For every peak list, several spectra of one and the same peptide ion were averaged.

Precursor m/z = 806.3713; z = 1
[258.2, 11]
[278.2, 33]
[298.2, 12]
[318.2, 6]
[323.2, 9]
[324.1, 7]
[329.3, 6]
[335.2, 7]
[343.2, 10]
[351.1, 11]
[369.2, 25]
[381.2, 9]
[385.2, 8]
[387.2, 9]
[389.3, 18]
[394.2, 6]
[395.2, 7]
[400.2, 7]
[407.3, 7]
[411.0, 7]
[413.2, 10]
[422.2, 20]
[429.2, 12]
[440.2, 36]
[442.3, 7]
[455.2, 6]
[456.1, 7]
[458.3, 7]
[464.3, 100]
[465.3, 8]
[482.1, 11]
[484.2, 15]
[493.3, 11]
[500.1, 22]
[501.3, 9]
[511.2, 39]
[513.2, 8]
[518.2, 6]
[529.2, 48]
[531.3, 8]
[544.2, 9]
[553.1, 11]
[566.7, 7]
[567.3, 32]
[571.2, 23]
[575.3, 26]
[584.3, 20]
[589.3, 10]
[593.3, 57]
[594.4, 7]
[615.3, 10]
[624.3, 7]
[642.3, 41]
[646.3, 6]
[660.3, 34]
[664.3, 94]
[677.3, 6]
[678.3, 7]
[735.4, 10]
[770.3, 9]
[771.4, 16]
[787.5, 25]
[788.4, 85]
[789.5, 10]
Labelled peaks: 278.2 = y2 +MK, 464.3 = y4 +GE, 593.3 = y5 +E, 664.3 = y6 +A, 735.4 = y7 +A, 343.2 = b4, 529.2 = b6 +GE, 660.3 = b7 +M, 575.3 = y5-H2O, 511.2 = b6-H2O, 642.3 = b7-H2O, 788.4 = precursor-H2O, 465.3 = y4 isotope, 594.4 = y5 isotope
Best candidate: AAAEGEMK
Posterior probability: 0.99
Close rivals: n/a
PTMs: none
Calculated mass: 805.3640 Da
Matched intensity: 51%
Taxon: Escherichia coli
Order not fixed by the main ion series: G5-E6

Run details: Species of origin: Escherichia coli. Precursor fragmentation: CID. Fragment masses are of low resolution, good to about 0.5 m/z.